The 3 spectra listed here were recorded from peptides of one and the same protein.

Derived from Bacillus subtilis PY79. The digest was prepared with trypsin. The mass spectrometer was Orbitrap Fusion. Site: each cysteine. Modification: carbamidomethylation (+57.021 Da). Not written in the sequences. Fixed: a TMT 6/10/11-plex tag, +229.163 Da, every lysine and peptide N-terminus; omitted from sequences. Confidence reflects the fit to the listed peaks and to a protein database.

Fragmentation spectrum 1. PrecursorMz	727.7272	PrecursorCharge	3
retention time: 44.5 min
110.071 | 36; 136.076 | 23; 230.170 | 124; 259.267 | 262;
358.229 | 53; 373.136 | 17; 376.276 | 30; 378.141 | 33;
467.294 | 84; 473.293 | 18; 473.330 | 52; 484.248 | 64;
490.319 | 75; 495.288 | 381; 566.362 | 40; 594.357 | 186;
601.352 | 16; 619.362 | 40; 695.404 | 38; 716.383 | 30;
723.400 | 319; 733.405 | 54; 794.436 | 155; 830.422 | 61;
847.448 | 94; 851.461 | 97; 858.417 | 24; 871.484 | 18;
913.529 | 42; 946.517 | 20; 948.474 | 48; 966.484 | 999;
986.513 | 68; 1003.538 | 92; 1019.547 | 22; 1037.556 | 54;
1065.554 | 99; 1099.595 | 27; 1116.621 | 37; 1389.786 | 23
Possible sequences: {"GAHVEAGDVLGVNNEKN": "99%"}
Identified fragments:
110.071 | 36 imm(H); 136.076 | 23 ?; 230.170 | 124 cleaved tag; 259.267 | 262 ?;
358.229 | 53 b2; 373.136 | 17 EAGD internal; 376.276 | 30 ?; 378.141 | 33 ?;
467.294 | 84 a3; 473.293 | 18 y2-NH3; 473.330 | 52 ?; 484.248 | 64 ?;
490.319 | 75 y2; 495.288 | 381 b3; 566.362 | 40 a4; 594.357 | 186 b4;
601.352 | 16 y3-H2O; 619.362 | 40 y3; 695.404 | 38 a5; 716.383 | 30 y4-NH3;
723.400 | 319 b5; 733.405 | 54 y4; 794.436 | 155 b6; 830.422 | 61 y5-NH3;
847.448 | 94 y5; 851.461 | 97 b7; 858.417 | 24 ?; 871.484 | 18 ?;
913.529 | 42 ?; 946.517 | 20 y6; 948.474 | 48 b8-H2O; 966.484 | 999 b8;
986.513 | 68 y7-NH3; 1003.538 | 92 y7; 1019.547 | 22 ?; 1037.556 | 54 a9;
1065.554 | 99 b9; 1099.595 | 27 y8-NH3; 1116.621 | 37 y8; 1389.786 | 23 ?

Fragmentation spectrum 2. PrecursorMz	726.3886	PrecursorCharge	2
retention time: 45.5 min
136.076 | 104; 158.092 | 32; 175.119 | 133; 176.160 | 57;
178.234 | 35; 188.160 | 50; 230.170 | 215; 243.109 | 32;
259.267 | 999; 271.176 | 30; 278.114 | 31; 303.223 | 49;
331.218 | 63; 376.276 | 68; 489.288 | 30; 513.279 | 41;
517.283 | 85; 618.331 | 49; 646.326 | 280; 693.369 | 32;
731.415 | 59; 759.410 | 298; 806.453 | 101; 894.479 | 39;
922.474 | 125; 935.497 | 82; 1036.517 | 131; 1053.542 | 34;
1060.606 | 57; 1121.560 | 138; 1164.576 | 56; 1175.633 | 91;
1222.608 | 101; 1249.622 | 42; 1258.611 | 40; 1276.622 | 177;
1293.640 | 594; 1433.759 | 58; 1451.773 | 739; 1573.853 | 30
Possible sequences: {"TGEELYNQIR": "99%"}
Identified fragments:
136.076 | 104 imm(Y); 158.092 | 32 y1-NH3; 175.119 | 133 y1; 176.160 | 57 ?;
178.234 | 35 ?; 188.160 | 50 ?; 230.170 | 215 cleaved tag; 243.109 | 32 ?;
259.267 | 999 ?; 271.176 | 30 y2-NH3; 278.114 | 31 ?; 303.223 | 49 a1;
331.218 | 63 b1; 376.276 | 68 ?; 489.288 | 30 a3; 513.279 | 41 y4-NH3;
517.283 | 85 b3; 618.331 | 49 a4; 646.326 | 280 b4; 693.369 | 32 y5;
731.415 | 59 a5; 759.410 | 298 b5; 806.453 | 101 y6; 894.479 | 39 a6;
922.474 | 125 b6; 935.497 | 82 y7; 1036.517 | 131 b7; 1053.542 | 34 ?;
1060.606 | 57 ?; 1121.560 | 138 y9; 1164.576 | 56 b8; 1175.633 | 91 ?;
1222.608 | 101 ?; 1249.622 | 42 ?; 1258.611 | 40 ?; 1276.622 | 177 ?;
1293.640 | 594 ?; 1433.759 | 58 ?; 1451.773 | 739 precursor; 1573.853 | 30 ?

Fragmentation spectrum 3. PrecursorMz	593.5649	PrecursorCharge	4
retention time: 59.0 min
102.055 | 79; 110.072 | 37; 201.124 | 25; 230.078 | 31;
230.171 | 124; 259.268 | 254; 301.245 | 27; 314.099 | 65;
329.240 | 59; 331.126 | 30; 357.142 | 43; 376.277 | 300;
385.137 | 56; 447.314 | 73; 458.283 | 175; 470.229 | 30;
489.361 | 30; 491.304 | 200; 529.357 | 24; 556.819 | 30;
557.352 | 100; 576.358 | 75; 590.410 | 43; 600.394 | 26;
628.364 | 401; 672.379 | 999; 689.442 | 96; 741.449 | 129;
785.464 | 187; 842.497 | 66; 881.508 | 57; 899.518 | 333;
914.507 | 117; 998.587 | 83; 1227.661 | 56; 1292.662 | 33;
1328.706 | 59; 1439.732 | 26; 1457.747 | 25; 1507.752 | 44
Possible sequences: {"VEVDIEETDNVGTLHDK": "99%"}
Identified fragments:
102.055 | 79 imm(E); 110.072 | 37 imm(H); 201.124 | 25 ?; 230.078 | 31 DN internal;
230.171 | 124 cleaved tag; 259.268 | 254 ?; 301.245 | 27 a1; 314.099 | 65 ?;
329.240 | 59 b1; 331.126 | 30 TDN internal; 357.142 | 43 ?; 376.277 | 300 y1;
385.137 | 56 ?; 447.314 | 73 ?; 458.283 | 175 b2; 470.229 | 30 ?;
489.361 | 30 ?; 491.304 | 200 y2; 529.357 | 24 a3; 556.819 | 30 y8 2+;
557.352 | 100 b3; 576.358 | 75 ?; 590.410 | 43 ?; 600.394 | 26 ?;
628.364 | 401 y3; 672.379 | 999 b4; 689.442 | 96 ?; 741.449 | 129 y4;
785.464 | 187 b5; 842.497 | 66 y5; 881.508 | 57 y6-H2O; 899.518 | 333 y6;
914.507 | 117 b6; 998.587 | 83 y7; 1227.661 | 56 y9; 1292.662 | 33 ?;
1328.706 | 59 y10; 1439.732 | 26 y11-H2O; 1457.747 | 25 y11; 1507.752 | 44 ?

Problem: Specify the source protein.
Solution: Methionyl-tRNA formyltransferase (fmt, P94463).

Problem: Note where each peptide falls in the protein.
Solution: VEVDIEETDNVGTLHDK (152-168), TGEELYNQIR (217-226), GAHVEAGDVLGVNNEKN (301-317).

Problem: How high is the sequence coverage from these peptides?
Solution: Out of 317 residues, 44; that is 14%.